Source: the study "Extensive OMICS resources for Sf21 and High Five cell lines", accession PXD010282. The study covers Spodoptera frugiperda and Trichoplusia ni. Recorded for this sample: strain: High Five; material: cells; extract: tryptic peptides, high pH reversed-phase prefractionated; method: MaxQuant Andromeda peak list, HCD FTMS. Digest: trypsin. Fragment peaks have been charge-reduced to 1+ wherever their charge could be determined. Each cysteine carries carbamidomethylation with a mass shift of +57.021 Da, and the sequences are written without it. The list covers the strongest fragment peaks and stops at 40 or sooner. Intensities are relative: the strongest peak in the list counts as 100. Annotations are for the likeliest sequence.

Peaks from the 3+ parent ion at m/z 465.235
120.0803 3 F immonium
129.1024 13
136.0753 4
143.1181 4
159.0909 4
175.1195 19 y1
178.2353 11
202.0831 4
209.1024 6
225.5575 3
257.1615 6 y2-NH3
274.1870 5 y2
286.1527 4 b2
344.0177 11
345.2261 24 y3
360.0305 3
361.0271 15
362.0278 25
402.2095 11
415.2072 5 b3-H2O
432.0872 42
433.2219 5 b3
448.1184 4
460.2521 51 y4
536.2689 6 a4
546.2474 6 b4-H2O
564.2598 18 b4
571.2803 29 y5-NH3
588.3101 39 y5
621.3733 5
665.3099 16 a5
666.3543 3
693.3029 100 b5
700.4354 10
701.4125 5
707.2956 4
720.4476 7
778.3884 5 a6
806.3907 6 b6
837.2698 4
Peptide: ERFMELQDAVR [firm]
Mods: none
Chemical formula: C59H96N18O19S
Monoisotopic mass: 1392.6820 Da
Share of listed intensity explained: 64%
Backbone bonds with an ion: 9 of 10
Observed mass: 1392.683 Da